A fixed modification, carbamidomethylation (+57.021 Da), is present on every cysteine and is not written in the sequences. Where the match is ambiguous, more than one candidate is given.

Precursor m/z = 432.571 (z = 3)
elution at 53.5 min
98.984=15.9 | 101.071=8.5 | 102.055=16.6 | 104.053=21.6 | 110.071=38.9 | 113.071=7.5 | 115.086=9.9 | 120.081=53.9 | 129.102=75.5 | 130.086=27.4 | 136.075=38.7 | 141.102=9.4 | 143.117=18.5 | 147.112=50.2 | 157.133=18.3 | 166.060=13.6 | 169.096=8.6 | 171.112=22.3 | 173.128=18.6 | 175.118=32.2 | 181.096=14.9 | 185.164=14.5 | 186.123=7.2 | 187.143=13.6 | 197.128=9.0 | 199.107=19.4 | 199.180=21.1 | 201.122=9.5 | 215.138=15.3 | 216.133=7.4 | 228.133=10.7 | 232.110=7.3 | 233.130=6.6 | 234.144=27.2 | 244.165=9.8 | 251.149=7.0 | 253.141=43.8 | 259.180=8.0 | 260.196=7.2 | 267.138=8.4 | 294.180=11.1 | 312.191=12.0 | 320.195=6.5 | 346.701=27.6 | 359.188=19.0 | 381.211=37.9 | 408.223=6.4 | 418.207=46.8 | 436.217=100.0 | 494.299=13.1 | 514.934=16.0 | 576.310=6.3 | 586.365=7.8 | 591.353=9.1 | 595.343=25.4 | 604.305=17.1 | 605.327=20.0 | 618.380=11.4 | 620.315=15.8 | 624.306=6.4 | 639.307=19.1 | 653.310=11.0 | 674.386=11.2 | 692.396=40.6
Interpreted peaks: 120.081 = F immonium; 129.102 = y(1)-H2O; 130.086 = y(1)-NH3; 136.075 = Y immonium; 141.102 = int(PA-CO); 147.112 = y(1); 169.096 = int(PA); 171.112 = int(PT-CO); 181.096 = int(PT-H2O); 187.143 = int(TI-CO); 197.128 = int(TI-H2O); 199.107 = int(PT); 215.138 = int(TI); 216.133 = y(2)-H2O; 234.144 = y(2); 267.138 = b(5) 2+; 294.180 = int(PTI-H2O); 312.191 = int(PTI); 346.701 = y(6) 2+; 381.211 = y(3); 408.223 = a(4); 418.207 = b(4)-H2O; 436.217 = b(4); 494.299 = y(4); 576.310 = a(6); 595.343 = y(5); 604.305 = b(6); 674.386 = y(6)-H2O; 692.396 = y(6)
Peptide matches:
#1 KYGSPAPTIFSK (0.99)
Theoretical neutral mass: 1294.6921 Da | Share of listed intensity explained: 60% | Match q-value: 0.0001 | Protein's organism: Sparus aurata

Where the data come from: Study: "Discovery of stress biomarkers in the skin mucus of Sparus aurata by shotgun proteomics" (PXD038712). Organism of origin: Sparus aurata. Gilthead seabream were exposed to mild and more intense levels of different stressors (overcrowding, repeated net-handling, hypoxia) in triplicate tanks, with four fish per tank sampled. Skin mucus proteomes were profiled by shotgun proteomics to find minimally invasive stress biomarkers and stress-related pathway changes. The sample: material: skin mucus; treatment: hypoxia. The digestion used trypsin. MS used: Q Exactive.